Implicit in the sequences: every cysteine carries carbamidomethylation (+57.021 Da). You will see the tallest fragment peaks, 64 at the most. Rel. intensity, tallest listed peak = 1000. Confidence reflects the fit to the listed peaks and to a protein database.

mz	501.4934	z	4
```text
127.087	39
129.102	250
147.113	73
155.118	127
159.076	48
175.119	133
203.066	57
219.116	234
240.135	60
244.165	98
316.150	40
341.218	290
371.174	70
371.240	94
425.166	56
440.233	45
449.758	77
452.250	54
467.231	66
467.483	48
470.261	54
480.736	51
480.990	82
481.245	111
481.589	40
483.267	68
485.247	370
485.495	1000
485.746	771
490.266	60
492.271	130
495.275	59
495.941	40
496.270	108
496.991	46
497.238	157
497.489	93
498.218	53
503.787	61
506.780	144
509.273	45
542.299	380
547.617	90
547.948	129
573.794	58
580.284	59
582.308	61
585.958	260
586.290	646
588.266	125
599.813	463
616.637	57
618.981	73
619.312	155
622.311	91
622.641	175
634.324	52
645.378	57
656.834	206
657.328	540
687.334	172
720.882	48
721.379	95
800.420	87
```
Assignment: M(+15.99)VDAEKN(+0.98)DANIREEPVR
Confidence in the match: 85%
Not ruled out: M(+15.99)VDAEKNDANIREEPVR selected as M+1 (prob. 5%)
Error: +1.0 ppm; Share of listed intensity explained: 56%; Backbone bonds with an ion: 11 of 16; From protein: Condensin complex subunit 1 (dpy-28, Q9U2M1); Position in protein: 1055-1071; Measured neutral mass: 2001.944 Da; Residues the ladder does not order: A4-E5, I11-E14, P15-V16
Explained peaks under the best match:
- y1, 175.119
- y3, 371.240
- y7²⁺, 449.758
- y8²⁺, 506.780
- y9²⁺, 542.299
- y10²⁺, 599.813
- y11²⁺, 657.328
- y12²⁺, 721.379
- y12³⁺, 481.245
- y14³⁺, 547.948
- y15³⁺, 586.290
- y16³⁺, 619.312
- b5-CH4SO, 498.218
- a2, 219.116
- precursor-CH4SO⁴⁺, 485.495
- precursor-H2O⁴⁺, 496.991
- precursor-NH3⁴⁺, 497.238
- precursor-CH4SO⁴⁺ M+1, 485.746
- precursor-NH3⁴⁺ M+1, 497.489

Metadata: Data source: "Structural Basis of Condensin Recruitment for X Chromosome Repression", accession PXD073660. Sample: Caenorhabditis elegans. Sample details: treatment: BS3 cross-linking; dose: 0.5 mM BS3; extract: in-gel trypsin digest of cross-linked bands. Protease for the digest: trypsin. Instrument | Orbitrap Ascend.